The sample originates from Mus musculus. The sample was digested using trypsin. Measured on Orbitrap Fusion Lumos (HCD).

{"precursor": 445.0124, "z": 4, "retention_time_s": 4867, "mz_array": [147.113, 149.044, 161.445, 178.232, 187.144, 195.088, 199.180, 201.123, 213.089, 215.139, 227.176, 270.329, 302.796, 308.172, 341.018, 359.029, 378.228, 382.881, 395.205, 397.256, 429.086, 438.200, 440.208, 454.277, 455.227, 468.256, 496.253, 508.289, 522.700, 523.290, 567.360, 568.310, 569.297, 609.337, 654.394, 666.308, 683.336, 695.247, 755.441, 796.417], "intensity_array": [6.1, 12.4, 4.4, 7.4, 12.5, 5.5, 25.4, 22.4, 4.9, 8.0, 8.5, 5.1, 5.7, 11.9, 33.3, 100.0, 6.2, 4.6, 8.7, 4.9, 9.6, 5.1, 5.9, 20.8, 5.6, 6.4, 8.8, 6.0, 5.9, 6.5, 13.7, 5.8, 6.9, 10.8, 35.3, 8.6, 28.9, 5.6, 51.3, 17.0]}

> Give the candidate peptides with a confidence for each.
1. DLKPDNLLITSLGHIK [almost certain]

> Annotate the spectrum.
| m/z | ion |
|---|---|
| 755.441 | y7+ |
| 654.394 | y6+ |
| 683.336 | b6+ |
| 201.123 | a2+ |
| 454.277 | y4+ |
| 796.417 | b7+ |
| 567.360 | y5+ |
| 308.172 | internal-LGH |
| 395.205 | internal-SLGH |
| 666.308 | b6-NH3+ |
| 569.297 | b5+ |
| 378.228 | y7++ |
| 147.113 | y1+ |
| 455.227 | internal-KPDN |
| 397.256 | y3+ |

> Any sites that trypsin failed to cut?
Zero.

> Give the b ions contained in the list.
b5, b6 and b7.

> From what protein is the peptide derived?
Microtubule-associated serine/threonine-protein kinase 3 (Mast3, Q3U214), residues 512 to 527.

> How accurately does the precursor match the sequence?
Calculation gives m/z 445.0109, hence an error of +3.3 ppm.